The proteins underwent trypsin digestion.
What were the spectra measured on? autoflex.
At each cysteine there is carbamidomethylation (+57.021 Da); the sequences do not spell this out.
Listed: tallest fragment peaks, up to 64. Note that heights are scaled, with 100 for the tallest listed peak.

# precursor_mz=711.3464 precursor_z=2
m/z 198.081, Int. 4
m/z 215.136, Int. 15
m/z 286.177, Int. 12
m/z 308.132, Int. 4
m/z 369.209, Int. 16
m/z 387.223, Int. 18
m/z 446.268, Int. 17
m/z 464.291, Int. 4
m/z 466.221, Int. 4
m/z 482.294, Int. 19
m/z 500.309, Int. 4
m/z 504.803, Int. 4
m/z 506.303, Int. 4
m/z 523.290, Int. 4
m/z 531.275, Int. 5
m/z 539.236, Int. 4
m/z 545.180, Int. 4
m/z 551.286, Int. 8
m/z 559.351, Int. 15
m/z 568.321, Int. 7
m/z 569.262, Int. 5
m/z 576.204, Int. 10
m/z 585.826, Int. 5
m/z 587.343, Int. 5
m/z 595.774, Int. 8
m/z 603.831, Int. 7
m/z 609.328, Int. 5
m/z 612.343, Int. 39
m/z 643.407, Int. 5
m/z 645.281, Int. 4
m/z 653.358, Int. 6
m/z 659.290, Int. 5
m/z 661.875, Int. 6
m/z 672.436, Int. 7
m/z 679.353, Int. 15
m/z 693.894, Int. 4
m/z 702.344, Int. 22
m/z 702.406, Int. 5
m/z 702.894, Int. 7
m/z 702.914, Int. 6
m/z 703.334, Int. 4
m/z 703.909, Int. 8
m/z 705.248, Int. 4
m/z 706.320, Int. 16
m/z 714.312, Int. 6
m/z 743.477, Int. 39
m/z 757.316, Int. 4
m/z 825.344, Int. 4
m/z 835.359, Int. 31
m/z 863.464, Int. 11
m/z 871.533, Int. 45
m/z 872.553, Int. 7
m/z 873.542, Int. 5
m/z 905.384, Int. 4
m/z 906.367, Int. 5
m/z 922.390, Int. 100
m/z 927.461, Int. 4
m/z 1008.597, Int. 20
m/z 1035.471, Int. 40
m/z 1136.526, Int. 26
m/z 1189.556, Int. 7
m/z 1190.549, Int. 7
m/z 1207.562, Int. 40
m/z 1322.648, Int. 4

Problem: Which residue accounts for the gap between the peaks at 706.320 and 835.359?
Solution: The match is glutamate (E): gap 129.039, residue mass 129.043.

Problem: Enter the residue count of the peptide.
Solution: Peptide length = 13 residues.

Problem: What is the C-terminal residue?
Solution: Lysine, i.e. K.

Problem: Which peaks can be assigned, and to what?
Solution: y6 706.320, y7 835.359, y8 922.390, y9 1035.471, y10 1136.526, y11 1207.562, b2 215.136, b3 286.177, b4 387.223, b5 500.309, b6 587.343, y11-H2O 1189.556, y11-NH3 1190.549, y11-NH3^2 595.774, b4-H2O 369.209, b5-H2O 482.294, parent-H2O^2 702.344

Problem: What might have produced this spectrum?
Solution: TLATLSENNMEAK [99%]

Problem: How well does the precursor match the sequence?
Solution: The calculated m/z is 711.3507, so the error is -6.0 ppm.

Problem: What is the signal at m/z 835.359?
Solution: The signal at m/z 835.359 is annotated y7: the last 7 residues (ENNMEAK), charge 1+.

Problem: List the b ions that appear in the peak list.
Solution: b2, b3, b4, b5 and b6.